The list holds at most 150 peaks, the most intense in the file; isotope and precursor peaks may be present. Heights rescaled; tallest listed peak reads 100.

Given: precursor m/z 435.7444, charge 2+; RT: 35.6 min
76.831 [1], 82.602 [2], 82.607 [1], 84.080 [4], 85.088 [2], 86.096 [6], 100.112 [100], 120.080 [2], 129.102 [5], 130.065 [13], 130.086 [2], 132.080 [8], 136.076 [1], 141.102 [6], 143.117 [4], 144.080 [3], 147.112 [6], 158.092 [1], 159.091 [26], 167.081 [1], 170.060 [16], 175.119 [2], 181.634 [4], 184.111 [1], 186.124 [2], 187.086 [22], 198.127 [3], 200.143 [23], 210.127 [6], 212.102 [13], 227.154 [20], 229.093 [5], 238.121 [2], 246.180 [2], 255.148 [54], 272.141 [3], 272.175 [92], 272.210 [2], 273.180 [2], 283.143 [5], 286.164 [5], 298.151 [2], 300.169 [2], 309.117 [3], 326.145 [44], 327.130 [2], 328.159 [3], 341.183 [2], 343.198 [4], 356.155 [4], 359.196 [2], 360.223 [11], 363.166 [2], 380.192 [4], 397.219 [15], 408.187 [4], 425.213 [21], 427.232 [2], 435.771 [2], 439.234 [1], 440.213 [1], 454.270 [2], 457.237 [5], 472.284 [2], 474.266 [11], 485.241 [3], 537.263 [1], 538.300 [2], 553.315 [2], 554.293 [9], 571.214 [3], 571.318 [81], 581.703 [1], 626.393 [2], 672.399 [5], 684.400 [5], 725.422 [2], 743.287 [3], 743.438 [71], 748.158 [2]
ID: WIPIEGR (likely, 75%)
Ion assignments: 86.096 = Imm-L/I, 158.092 = y1-NH3, 159.091 = Imm-W, 175.119 = y1, 272.175 = a2, 273.180 = a2 13C, 286.164 = y5 2+, 300.169 = b2, 397.219 = b3, 427.232 = parent-NH3 2+, 457.237 = y4-NH3, 474.266 = y4, 553.315 = y5-H2O, 554.293 = y5-NH3, 571.318 = y5, 684.400 = y6

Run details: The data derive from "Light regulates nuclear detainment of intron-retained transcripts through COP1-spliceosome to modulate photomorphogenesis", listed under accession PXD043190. The sample derives from Arabidopsis thaliana. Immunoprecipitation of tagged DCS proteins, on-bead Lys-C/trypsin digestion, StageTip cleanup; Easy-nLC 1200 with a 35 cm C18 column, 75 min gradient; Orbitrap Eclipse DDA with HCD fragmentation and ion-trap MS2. The sample: genotype: DCS3 overexpression (HA tag); treatment: immunoprecipitation bait DCS3 (HA tag). Peptides were produced with trypsin as the protease. Precursor fragmentation: HCD.